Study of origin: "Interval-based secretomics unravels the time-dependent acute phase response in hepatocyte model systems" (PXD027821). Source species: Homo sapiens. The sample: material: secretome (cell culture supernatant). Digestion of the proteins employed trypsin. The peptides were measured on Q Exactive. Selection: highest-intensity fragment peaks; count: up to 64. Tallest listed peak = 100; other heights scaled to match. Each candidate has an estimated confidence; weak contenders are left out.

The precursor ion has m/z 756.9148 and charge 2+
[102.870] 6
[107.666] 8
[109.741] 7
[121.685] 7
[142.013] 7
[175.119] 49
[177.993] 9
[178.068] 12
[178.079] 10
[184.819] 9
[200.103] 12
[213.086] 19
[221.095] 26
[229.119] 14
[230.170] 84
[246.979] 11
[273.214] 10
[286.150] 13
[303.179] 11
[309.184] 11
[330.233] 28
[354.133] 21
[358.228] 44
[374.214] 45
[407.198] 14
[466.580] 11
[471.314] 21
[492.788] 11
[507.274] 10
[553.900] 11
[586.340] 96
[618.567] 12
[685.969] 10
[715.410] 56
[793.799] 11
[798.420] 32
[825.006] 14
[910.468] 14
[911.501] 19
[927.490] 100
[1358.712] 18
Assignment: (+229.16)-QLDPDLVEAQR
Reliability: very high, 99%
Next best: none found
Formula: C62[13C]4H110N17[15N]O22
Mass error: +0.3 ppm
Backbone bonds with an ion: 8 of 10
Protein: Deubiquitinating protein VCPIP1 (VCPIP1, Q96JH7)
Position in protein: 1096-1106
Protein's organism: Homo sapiens
Precursor neutral mass: 1511.815 Da
Interpreted peaks: 927.490: y8, 586.340: b3, 230.170: whole tag, 715.410: y6, 175.119: y1, 374.214: y3, 358.228: b1, 798.420: b5, 330.233: a1, 471.314: b2, 213.086: internal DP, 911.501: b6, 910.468: y8-NH3, 229.119: internal LD, 286.150: y2-NH3, 200.103: internal AQ, 303.179: y2